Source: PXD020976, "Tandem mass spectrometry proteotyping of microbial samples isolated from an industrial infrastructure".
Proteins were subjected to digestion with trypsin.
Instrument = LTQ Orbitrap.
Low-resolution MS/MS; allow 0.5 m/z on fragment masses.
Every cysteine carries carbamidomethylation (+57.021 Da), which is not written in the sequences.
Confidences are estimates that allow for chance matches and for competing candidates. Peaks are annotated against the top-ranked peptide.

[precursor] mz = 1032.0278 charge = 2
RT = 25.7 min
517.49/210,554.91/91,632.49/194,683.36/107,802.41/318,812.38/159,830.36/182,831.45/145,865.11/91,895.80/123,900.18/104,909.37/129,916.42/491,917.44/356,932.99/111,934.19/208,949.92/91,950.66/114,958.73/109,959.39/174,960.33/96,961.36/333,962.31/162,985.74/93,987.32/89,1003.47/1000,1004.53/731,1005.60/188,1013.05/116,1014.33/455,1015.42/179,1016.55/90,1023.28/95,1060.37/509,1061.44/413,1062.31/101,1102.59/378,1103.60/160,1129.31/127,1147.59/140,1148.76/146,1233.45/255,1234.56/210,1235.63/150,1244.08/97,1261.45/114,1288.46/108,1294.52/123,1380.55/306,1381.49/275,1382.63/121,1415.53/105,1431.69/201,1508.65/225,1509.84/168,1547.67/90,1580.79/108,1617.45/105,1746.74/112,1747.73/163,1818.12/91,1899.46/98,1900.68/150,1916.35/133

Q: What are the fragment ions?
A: y5 = 517.49, y6 = 632.49, y8 = 802.41, y9 = 916.42, y10 = 1003.47, y11 = 1102.59, y12 = 1233.45, y13 = 1380.55, y14 = 1508.65, y18 2+ = 932.99, b7 = 683.36, b8 = 830.36, b9 = 961.36, b10 = 1060.37, b11 = 1147.59, b12 = 1261.45, b14 = 1431.69, b17 = 1746.74, b8-H2O = 812.38, precursor-H2O 2+ = 1023.28, y9 13C = 917.44, b9 13C = 962.31, y10 13C = 1004.53, b10 13C = 1061.44, y11 13C = 1103.60, y12 13C = 1234.56, y13 13C = 1381.49, y14 13C = 1509.84

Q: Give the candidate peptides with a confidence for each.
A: VVGDLAQFMVSNGLDAEAVK - 99%

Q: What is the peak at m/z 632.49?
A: It is y6 at m/z 632.49: the last 6 residues (DAEAVK), charge 1+.

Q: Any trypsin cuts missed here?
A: No site was missed.

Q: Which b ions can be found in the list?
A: b7, b8, b9, b10, b11, b12, b14 and b17.